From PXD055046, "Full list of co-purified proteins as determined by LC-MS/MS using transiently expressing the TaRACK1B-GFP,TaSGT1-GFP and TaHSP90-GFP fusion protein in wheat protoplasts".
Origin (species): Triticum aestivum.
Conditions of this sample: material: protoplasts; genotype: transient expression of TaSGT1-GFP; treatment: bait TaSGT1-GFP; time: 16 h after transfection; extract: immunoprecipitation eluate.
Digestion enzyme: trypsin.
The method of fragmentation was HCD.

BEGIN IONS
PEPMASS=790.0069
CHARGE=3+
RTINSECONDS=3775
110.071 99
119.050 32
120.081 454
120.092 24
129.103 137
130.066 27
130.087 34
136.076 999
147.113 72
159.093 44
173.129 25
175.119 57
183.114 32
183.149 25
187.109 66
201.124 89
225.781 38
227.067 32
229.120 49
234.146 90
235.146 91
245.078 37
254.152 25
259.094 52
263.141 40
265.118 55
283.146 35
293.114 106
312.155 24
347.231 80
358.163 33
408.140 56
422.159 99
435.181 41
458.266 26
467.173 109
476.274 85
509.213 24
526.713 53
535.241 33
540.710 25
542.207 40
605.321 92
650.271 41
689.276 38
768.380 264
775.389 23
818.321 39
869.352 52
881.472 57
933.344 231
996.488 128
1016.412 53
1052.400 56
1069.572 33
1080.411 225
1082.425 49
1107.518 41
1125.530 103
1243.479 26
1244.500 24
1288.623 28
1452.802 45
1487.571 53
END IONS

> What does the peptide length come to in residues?
18 residues in total.

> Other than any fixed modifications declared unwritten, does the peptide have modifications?
Yes; oxidation on M1.

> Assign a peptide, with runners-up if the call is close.
M[Oxidation]QEHFEDFYEDIYEELSK (confident)

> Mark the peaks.
136.076: imm Y; 120.081: imm F; 768.380: y6; 933.344: b7; 1080.411: b8; 129.103: y1-H2O; 996.488: y8; 467.173: b7++; 293.114: internal YE; 1125.530: y9; 422.159: internal YEE; 110.071: imm H; 605.321: y5; 234.146: y2; 201.124: internal LS; 476.274: y4; 347.231: y3; 147.113: y1; 881.472: y7; 408.140: internal YED; 265.118: internal YE-CO; 1487.571: b11; 1016.412: b8-CH4SO; 869.352: b7-CH4SO; 259.094: internal EE; 229.120: internal DI; 1107.518: y9-H2O; 542.207: b4; 818.321: b6; 689.276: b5; 245.078: internal ED; 130.087: y1-NH3; 535.241: internal IYEE; 358.163: internal EDI; 227.067: internal ED-H2O; 183.114: internal LS-H2O; 1243.479: b9; 458.266: y4-H2O; 540.710: b8++; 173.129: internal LS-CO

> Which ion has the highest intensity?
The peak at m/z 136.076 is the ion imm Y, which here means the immonium ion of tyrosine.

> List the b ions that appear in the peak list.
b4, b5, b6, b7, b8, b9 and b11.

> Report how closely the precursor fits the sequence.
Since the calculated m/z is 790.0036, the error works out to +4.2 ppm.

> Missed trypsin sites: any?
The peptide contains none.